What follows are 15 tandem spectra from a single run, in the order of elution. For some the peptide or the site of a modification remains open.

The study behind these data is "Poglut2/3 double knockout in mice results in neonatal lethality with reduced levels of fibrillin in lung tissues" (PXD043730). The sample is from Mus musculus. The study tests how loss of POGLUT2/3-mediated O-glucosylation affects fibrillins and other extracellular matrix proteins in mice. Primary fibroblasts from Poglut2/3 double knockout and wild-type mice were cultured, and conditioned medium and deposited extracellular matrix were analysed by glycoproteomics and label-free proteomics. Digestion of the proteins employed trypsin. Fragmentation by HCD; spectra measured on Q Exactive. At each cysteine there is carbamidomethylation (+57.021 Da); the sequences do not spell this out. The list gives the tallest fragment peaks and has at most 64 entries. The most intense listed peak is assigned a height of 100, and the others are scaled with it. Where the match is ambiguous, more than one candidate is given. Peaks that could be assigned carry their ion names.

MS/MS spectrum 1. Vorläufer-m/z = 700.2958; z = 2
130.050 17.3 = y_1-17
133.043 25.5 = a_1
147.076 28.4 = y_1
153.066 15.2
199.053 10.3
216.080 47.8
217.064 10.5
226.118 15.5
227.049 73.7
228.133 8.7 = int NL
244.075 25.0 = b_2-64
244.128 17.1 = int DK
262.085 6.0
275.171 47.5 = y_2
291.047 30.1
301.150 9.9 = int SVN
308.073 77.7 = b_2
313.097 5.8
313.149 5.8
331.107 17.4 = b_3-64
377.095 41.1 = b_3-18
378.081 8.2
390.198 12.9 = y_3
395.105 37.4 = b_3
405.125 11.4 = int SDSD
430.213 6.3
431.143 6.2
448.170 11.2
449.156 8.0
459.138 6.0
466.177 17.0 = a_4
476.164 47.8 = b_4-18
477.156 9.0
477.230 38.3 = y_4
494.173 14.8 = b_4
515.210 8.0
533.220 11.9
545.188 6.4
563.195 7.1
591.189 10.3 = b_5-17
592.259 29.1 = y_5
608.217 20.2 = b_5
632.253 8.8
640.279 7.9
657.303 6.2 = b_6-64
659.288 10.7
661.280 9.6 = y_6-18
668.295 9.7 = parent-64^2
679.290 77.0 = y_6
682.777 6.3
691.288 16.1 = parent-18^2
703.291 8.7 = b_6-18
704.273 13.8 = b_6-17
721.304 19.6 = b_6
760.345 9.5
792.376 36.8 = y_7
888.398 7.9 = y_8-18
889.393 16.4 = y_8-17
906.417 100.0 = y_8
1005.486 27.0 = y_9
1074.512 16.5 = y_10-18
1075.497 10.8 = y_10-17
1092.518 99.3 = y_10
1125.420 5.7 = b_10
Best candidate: CM[+15.9949]SVNLSDSDKQ, confident
Chemical formula: C53H90N16O24S2
Intensity explained: 75%
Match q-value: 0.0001
Measured neutral mass: 1398.577 Da

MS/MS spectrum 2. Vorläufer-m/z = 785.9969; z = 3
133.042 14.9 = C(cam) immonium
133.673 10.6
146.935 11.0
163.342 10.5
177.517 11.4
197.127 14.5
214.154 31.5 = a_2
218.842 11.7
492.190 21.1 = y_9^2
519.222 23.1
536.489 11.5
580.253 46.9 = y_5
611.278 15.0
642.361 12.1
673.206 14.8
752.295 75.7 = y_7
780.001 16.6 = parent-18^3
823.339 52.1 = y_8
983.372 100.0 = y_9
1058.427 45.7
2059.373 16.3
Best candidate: QLGSNAKEDNCGVCAGDGSTCR, possible
Measured neutral mass: 2354.969 Da

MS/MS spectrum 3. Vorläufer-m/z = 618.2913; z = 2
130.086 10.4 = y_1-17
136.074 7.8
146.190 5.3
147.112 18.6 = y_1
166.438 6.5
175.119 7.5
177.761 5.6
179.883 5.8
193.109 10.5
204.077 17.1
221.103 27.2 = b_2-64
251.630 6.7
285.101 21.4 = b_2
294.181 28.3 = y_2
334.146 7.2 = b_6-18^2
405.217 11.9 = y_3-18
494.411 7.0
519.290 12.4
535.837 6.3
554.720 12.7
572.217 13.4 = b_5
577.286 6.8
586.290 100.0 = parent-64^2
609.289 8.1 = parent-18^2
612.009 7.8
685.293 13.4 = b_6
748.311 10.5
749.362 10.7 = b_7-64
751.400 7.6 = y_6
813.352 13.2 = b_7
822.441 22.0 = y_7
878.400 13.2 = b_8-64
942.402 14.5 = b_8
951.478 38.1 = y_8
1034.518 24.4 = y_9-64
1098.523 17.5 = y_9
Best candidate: HM[+15.9949]EASLQEFK, confident
Chemical formula: C53H82N14O18S
Intensity explained: 76%
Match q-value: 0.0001
Measured neutral mass: 1234.568 Da

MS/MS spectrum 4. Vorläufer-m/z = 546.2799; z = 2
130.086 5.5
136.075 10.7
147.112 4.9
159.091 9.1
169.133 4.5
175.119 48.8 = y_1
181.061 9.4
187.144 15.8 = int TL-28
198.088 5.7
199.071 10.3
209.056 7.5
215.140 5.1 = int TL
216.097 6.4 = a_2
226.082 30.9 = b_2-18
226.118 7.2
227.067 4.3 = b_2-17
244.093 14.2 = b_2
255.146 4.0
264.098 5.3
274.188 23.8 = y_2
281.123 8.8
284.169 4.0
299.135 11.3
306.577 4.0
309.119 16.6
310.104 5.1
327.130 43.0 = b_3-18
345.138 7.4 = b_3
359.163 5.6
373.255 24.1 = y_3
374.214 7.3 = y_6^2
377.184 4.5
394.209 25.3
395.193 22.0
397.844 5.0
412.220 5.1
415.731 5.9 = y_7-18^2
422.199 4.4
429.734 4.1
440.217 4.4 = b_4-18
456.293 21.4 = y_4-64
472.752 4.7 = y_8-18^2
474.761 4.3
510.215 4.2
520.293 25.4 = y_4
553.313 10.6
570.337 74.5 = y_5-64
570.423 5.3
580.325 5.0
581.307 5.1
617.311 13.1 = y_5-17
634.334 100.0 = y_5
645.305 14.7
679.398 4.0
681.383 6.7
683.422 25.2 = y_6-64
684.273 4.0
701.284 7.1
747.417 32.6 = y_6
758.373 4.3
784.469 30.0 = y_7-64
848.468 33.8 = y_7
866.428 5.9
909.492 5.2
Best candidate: ENTLNM[+15.9949]VVR, confident
Chemical formula: C44H78N14O16S
Intensity explained: 67%
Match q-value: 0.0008
Measured neutral mass: 1090.545 Da

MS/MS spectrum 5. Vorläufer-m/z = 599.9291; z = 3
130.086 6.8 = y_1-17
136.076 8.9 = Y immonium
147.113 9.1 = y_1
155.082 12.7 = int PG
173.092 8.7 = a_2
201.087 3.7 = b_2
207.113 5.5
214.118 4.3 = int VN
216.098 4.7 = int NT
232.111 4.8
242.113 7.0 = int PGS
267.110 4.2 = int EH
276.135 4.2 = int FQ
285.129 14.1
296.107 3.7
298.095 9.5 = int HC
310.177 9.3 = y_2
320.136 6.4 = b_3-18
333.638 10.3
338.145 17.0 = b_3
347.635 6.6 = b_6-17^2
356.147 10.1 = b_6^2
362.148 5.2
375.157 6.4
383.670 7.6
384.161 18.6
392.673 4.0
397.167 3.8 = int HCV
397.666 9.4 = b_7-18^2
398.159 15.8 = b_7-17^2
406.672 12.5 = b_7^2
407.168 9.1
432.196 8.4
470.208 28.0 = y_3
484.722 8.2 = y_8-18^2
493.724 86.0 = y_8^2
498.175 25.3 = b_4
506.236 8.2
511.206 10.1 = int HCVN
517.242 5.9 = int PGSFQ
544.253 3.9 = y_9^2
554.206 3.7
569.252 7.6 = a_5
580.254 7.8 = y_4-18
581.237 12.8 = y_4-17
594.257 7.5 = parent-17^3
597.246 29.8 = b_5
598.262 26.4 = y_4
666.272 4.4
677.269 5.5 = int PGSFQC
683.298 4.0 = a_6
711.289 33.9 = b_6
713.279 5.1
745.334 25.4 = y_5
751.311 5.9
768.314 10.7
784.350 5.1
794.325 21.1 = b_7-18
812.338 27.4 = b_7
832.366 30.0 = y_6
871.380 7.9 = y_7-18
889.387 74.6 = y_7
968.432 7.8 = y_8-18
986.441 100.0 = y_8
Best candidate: AEHCVNTPGSFQCYK, confident
Chemical formula: C76H112N22O25S2
Intensity explained: 85%
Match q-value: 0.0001
Measured neutral mass: 1796.765 Da

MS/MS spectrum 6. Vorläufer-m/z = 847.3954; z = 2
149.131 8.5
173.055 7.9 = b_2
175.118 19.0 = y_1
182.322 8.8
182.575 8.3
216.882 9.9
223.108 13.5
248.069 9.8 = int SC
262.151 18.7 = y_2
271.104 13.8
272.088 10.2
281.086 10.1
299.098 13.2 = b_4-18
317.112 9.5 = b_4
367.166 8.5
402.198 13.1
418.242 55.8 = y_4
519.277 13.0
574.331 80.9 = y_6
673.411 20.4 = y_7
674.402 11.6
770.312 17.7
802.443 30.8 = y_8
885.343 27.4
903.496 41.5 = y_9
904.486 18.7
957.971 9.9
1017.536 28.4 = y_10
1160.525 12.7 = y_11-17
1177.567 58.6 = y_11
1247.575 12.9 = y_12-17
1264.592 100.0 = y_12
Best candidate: GDGSLSCNTEVGVGVSR, confident
Chemical formula: C66H112N22O28S
Intensity explained: 72%
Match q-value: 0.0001
Measured neutral mass: 1692.776 Da

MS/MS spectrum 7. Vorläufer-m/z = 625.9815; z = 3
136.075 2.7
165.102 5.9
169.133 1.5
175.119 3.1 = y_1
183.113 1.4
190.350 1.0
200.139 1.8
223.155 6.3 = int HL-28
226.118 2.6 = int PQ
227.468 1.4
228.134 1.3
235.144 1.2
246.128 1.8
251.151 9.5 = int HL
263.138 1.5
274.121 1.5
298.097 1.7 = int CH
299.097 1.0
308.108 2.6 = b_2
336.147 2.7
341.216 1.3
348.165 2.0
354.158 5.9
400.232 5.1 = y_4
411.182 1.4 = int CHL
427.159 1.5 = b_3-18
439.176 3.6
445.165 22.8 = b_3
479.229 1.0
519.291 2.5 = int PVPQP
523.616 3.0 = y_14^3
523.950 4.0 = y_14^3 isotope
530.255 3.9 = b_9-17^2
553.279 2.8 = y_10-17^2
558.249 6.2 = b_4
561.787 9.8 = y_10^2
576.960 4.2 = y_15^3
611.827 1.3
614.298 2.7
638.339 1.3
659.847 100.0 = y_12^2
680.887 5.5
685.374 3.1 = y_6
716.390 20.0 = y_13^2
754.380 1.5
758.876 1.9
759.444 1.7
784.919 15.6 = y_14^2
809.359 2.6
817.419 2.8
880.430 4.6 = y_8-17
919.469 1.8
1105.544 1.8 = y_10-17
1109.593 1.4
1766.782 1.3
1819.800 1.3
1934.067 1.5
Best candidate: FCHLPVPQPDREPAGR, probable
Chemical formula: C82H126N26O23S
Intensity explained: 77%
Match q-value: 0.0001
Measured neutral mass: 1874.923 Da

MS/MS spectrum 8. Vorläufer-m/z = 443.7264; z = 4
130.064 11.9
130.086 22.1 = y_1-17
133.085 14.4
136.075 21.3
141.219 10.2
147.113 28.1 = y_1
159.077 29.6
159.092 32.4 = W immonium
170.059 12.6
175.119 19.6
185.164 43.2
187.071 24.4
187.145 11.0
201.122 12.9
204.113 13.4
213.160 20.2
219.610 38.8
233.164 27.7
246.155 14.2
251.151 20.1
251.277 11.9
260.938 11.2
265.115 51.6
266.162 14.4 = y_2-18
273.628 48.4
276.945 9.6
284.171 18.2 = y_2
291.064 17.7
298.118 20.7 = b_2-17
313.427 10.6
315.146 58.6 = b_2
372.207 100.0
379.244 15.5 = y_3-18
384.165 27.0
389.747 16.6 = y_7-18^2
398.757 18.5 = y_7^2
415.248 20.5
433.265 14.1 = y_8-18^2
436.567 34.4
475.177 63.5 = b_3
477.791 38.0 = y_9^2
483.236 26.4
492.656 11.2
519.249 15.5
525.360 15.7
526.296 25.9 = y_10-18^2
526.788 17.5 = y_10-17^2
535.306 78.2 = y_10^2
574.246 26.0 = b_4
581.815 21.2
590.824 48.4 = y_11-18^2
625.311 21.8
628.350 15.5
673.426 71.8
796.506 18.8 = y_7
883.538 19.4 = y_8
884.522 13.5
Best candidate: WQCVEDASGTLKLHK, confident
Chemical formula: C77H122N22O24S
Intensity explained: 40%
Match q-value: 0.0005
Measured neutral mass: 1770.876 Da

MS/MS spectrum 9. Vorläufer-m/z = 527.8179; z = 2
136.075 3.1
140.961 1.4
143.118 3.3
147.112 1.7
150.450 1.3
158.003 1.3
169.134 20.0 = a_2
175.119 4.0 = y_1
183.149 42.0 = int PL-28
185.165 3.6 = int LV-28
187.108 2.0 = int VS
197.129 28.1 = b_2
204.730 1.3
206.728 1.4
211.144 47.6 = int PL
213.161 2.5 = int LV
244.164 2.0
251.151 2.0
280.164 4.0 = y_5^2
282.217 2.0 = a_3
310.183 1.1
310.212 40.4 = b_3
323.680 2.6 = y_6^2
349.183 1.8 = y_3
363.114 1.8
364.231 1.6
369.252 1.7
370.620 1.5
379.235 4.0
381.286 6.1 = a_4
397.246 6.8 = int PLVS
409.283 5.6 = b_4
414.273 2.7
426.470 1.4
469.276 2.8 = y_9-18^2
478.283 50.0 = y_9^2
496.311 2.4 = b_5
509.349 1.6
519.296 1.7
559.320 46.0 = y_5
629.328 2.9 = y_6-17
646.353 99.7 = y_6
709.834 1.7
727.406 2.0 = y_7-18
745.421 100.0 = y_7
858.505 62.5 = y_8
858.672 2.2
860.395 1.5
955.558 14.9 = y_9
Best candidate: VPLVSPISSR, confident
Chemical formula: C47H83N13O14
Intensity explained: 93%
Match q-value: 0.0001
Measured neutral mass: 1053.621 Da

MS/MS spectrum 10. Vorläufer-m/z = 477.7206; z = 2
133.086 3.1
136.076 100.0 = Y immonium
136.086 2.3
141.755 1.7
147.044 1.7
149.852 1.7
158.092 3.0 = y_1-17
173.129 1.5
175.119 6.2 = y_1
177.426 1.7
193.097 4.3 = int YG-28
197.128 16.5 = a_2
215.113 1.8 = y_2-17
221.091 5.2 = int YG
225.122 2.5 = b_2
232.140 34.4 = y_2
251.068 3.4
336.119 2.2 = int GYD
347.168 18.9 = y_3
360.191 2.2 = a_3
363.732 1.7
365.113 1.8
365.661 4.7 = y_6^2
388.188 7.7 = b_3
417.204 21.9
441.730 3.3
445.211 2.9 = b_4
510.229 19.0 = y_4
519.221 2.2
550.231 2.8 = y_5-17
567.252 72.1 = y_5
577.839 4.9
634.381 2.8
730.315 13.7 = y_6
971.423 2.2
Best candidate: [-17.0265]-QIYGYDGR, confident
Chemical formula: C43H59N11O14
Intensity explained: 85%
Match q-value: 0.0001
Measured neutral mass: 953.427 Da

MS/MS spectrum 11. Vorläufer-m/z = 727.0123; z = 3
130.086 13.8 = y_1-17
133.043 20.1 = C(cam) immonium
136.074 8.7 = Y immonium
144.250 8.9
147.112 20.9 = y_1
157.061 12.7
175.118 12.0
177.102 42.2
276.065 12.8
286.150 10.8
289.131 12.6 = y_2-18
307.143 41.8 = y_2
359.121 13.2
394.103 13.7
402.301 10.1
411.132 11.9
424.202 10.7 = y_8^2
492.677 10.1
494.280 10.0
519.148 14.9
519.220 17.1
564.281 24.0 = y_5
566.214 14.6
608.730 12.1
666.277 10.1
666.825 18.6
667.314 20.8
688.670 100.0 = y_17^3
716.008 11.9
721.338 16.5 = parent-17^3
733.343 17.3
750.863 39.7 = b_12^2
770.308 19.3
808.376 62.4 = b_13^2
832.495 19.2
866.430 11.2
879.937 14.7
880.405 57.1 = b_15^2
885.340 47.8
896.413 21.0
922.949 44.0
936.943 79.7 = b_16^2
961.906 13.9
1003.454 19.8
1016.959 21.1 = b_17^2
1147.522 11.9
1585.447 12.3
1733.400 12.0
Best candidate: DYRGRPWCLQPADSGLCK, probable
Chemical formula: C93H143N29O28S2
Intensity explained: 49%
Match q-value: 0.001
Measured neutral mass: 2178.015 Da

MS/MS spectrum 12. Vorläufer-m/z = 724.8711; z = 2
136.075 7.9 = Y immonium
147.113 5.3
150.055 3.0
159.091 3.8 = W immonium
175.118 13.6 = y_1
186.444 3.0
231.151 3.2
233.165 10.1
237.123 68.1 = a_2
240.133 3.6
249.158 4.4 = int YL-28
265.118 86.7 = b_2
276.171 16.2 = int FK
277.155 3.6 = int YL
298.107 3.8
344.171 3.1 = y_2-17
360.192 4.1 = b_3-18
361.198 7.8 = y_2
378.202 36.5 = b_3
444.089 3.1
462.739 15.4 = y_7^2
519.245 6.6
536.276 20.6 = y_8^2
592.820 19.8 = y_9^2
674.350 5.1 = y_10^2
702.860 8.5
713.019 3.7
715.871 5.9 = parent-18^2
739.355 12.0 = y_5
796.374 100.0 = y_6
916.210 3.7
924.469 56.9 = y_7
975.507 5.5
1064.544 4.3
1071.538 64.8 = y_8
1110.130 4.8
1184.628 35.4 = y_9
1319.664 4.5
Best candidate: TYLFKGSQYWR, confident
Chemical formula: C70H97N17O17
Intensity explained: 89%
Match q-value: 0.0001
Measured neutral mass: 1447.728 Da

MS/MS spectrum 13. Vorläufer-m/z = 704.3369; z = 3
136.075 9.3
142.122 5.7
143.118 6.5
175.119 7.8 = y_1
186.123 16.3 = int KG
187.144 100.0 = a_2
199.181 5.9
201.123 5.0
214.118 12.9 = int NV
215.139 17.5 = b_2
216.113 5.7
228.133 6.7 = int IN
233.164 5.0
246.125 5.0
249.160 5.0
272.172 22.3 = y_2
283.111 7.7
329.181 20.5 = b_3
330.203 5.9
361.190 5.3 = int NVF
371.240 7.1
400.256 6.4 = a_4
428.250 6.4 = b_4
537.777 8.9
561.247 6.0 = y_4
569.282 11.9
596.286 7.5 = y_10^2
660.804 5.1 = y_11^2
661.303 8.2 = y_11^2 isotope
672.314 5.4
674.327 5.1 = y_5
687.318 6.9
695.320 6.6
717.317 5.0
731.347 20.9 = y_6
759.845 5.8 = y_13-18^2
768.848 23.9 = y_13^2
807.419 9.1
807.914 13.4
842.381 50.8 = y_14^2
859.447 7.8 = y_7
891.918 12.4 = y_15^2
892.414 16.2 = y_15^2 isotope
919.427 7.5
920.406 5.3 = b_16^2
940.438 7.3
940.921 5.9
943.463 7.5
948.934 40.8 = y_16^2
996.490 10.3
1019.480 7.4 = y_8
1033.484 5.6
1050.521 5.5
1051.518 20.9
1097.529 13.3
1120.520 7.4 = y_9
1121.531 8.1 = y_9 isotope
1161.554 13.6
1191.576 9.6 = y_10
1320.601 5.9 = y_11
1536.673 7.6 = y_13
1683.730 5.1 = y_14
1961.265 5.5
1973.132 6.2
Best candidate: TINVFSEEATCKGLCEPR, confident
Chemical formula: C88H143N25O31S2
Intensity explained: 66%
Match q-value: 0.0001
Measured neutral mass: 2109.989 Da

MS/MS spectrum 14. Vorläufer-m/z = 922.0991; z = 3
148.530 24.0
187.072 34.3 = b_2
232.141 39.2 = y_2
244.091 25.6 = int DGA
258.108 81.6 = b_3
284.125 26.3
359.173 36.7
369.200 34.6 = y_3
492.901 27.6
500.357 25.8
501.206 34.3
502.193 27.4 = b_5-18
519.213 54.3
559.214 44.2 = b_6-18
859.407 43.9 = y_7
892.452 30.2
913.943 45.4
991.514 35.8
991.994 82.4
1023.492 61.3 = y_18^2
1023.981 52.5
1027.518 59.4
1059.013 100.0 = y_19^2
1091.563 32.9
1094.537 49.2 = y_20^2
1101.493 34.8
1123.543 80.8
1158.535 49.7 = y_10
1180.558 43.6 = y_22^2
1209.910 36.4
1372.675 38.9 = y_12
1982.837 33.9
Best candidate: EGAFDGAAGVQELM[+15.9949]LTGNQLETM[+15.9949]HGR, probable
Chemical formula: C114H182N34O42S2
Intensity explained: 47%
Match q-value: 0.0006
Measured neutral mass: 2763.275 Da

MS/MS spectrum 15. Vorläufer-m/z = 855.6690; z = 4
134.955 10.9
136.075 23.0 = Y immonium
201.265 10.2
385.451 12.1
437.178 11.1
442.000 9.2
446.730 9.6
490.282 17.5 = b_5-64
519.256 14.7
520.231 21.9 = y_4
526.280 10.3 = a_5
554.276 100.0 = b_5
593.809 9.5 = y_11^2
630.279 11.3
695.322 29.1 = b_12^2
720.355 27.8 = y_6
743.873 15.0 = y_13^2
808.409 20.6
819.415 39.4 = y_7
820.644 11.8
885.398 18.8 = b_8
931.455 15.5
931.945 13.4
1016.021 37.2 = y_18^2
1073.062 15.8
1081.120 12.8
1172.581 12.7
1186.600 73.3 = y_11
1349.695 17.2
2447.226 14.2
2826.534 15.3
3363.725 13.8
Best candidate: HGM[+15.9949]VIPSM[+15.9949]YNNLGLFINHYPNGVVTVNCAR, probable
Chemical formula: C150H231N43O43S3
Intensity explained: 63%
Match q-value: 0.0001
Measured neutral mass: 3418.647 Da